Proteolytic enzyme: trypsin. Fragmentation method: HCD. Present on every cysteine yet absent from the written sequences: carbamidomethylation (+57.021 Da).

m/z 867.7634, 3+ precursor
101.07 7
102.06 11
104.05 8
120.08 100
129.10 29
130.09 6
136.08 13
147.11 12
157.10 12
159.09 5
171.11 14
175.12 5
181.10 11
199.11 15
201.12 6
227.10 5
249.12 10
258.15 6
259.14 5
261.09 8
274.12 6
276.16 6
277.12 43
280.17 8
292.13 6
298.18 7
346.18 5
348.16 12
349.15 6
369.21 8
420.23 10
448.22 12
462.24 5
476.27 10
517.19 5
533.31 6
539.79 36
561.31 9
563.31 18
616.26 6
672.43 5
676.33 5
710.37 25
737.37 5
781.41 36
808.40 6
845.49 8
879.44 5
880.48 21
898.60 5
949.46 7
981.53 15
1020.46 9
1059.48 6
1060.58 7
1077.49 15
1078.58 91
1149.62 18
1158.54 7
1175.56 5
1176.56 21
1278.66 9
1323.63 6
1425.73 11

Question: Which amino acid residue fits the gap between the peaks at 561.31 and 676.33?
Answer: That is a gap of 115.02, so it matches aspartate (D) (residue mass 115.03).

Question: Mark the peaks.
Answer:
ion	m/z
y1	147.11
y2	276.16
y4	476.27
y5	563.31
y6	710.37
y7	781.41
y8	880.48
y9	981.53
y10	1078.58
y10++	539.79
y11	1149.62
y12	1278.66
y13	1425.73
b2	157.10
b5	448.22
b6	561.31
b7	676.33
b10	1020.46
b11	1077.49
b12	1176.56
b13	1323.63
y1-NH3	130.09
y2-H2O	258.15
b11-H2O	1059.48
b12-H2O	1158.54
a2	129.10
a5	420.23
a6	533.31
int. VA	171.11
int. PT-H2O	181.10
int. PT	199.11
int. TV	201.12
int. FE-CO	249.12
int. FE	277.12
int. PTV-H2O	280.17
int. SGF	292.13
int. PTV	298.18
int. FEA	348.16
int. APTV	369.21
imm Q	101.07
imm E	102.06
imm F	120.08

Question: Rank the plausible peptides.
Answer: GVSGFIDSEQGVFEAPTVAFSSLEK 99%

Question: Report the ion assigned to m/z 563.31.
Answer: Ion y5 is the peak at m/z 563.31: the last 5 residues (SSLEK), charge 1+.

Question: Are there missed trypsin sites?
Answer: No.

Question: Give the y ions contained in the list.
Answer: y1, y2, y4, y5, y6, y7, y8, y9, y10, y11, y12 and y13.